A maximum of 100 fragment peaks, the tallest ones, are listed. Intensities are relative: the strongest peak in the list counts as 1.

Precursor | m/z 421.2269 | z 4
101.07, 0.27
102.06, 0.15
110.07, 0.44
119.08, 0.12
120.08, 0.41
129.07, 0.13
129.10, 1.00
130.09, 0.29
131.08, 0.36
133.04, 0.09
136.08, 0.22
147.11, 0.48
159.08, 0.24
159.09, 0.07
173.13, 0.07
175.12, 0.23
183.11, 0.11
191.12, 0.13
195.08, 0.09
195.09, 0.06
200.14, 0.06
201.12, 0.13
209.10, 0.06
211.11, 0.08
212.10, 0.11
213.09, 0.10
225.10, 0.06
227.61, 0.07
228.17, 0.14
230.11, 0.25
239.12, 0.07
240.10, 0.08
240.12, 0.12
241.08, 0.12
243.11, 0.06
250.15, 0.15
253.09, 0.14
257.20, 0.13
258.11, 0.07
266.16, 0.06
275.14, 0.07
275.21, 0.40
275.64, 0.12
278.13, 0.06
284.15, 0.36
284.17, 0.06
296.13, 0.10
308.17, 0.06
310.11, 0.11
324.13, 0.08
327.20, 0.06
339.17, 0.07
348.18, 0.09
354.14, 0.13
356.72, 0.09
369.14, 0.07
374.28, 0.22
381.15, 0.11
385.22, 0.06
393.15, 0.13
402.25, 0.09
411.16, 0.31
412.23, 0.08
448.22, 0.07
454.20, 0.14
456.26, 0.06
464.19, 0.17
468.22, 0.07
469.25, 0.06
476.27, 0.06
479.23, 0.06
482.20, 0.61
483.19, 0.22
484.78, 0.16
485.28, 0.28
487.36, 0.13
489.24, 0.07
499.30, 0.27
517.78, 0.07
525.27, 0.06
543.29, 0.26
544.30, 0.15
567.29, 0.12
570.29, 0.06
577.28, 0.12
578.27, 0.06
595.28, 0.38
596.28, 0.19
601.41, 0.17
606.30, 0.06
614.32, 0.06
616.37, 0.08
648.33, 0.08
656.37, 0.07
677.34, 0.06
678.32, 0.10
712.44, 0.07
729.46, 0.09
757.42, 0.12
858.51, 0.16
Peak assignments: [(147.11, "y1 +K"), (275.21, "y2 +K"), (374.28, "y3 +V"), (487.36, "y4 +L"), (601.41, "y5 +N"), (729.46, "y6 +Q"), (858.51, "y7 +E"), (159.08, "b2 +TG"), (296.13, "b3 +H"), (411.16, "b4 +D"), (482.20, "b5 +A"), (595.28, "b6 +L"), (129.10, "y1-H2O"), (130.09, "y1-NH3"), (257.20, "y2-H2O"), (712.44, "y6-NH3"), (356.72, "y6-NH3²⁺"), (484.78, "y8-H2O²⁺"), (485.28, "y8-NH3²⁺"), (278.13, "b3-H2O"), (393.15, "b4-H2O"), (464.19, "b5-H2O"), (678.32, "b7-H2O"), (468.22, "b9-H2O²⁺"), (131.08, "a2"), (454.20, "a5"), (567.29, "a6"), (310.11, "GHD internal"), (327.20, "NLV internal"), (381.15, "GHDA internal"), (101.07, "imm. Q"), (102.06, "imm. E"), (110.07, "imm. H")]
Ranked matches:
1. TGHDALTQEQNLVKK: high, 99%
Calculated monoisotopic mass: 1680.8795 Da | Mass error: -0.6 ppm | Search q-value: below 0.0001 | From protein: Uncharacterized protein (DPMN_088340, A0A9D4QX75) | Location: 890-904 | Neutral mass: 1680.878 Da | Stretches of unproven order: T1-G2, T7-Q8

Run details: Organism: Dreissena rostriformis bugensis. Sample details: material: digestive gland. Digestion was done with trypsin. The measurements were made on Q Exactive HF-X.